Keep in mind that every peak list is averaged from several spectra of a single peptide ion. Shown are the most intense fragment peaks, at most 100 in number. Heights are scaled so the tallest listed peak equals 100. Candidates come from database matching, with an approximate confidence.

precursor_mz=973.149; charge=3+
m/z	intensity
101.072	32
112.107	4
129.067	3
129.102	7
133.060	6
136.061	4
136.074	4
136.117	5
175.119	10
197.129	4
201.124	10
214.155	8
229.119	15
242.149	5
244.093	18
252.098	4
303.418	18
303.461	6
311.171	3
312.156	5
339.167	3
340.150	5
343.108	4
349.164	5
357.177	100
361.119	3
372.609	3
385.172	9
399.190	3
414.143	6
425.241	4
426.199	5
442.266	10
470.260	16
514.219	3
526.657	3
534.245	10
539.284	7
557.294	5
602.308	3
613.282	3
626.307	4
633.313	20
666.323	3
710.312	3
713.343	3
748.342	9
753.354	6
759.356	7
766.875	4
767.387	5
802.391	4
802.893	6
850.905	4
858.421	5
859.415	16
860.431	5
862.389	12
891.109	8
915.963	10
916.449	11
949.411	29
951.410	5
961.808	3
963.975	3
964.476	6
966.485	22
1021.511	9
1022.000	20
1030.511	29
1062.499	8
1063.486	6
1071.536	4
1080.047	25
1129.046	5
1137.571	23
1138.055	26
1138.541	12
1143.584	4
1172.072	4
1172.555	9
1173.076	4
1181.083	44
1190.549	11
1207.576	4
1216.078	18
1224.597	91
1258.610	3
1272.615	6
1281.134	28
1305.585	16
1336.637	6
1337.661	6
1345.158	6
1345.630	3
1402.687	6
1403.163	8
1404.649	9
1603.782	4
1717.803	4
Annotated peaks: 175.119 is y1; 349.164 is y2; 534.245 is y4; 633.313 is y5; 748.342 is y6; 862.389 is y7; 949.411 is y8; 1062.499 is y9; 1190.549 is y10; 1305.585 is y11; 1404.649 is y12; 766.875 is y13(2+); 1603.782 is y14; 802.391 is y14(2+); 1717.803 is y15; 859.415 is y15(2+); 915.963 is y16(2+); 966.485 is y17(2+); 1030.511 is y18(2+); 1080.047 is y19(2+); 1137.571 is y20(2+); 1181.083 is y21(2+); 1224.597 is y22(2+); 1281.134 is y23(2+); 1345.158 is y24(2+); 1402.687 is y25(2+); 229.119 is b2; 357.177 is b3; 470.260 is b4; 557.294 is b5; 759.356 is b7; 858.421 is b8; 1172.555 is y10-H2O; 850.905 is y15-NH3(2+); 1021.511 is y18-H2O(2+); 1022.000 is y18-NH3(2+); 1071.536 is y19-NH3(2+); 1129.046 is y20-NH3(2+); 1172.072 is y21-H2O(2+); 1216.078 is y22-NH3(2+); 1272.615 is y23-NH3(2+); 1336.637 is y24-NH3(2+); 339.167 is b3-H2O; 340.150 is b3-NH3; 539.284 is b5-H2O; 626.307 is b6-H2O; 201.124 is a2; 442.266 is a4; 214.155 is QL-CO internal; 242.149 is QL internal; 244.093 is DQ internal; 101.072 is imm Q; 767.387 is y13(2+) iso1; 802.893 is y14(2+) iso1; 1063.486 is y9 iso1; 1138.055 is y20(2+) iso1; 1138.541 is y20(2+) iso2
Proposed peptide: IDQLSSDVQTLNAKVDQLSNDVNAM[Carbamyl]R, confident, 99%
Mods: carbamylation on M25
Species: Escherichia coli

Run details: Organism of origin: Escherichia coli. The method of fragmentation was HCD.